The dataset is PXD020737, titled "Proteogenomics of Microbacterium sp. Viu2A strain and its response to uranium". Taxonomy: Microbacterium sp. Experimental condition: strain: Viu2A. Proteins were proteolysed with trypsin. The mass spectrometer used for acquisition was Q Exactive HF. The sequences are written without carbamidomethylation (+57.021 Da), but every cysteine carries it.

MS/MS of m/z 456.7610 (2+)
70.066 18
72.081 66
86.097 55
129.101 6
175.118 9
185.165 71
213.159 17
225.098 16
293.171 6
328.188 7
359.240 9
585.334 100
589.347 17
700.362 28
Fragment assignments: {"y1+ +R": 175.118, "y3+ +LA": 359.240, "y5+ +PE": 585.334, "y5++": 293.171, "y6+ +D": 700.362, "b2+ +VL": 213.159, "b3+ +D": 328.188, "a2+": 185.165, "immonium P": 70.066, "immonium V": 72.081, "immonium L/I": 86.097}
Possible sequences:
#1 VLDPELAR (0.99)
Molecular formula: C40H69N11O13 | Monoisotopic mass: 911.5076 Da | Precursor mass error: -0.2 ppm | Matched intensity: 91% | Stretches of unproven order: V1-L2, P4-E5, L6-A7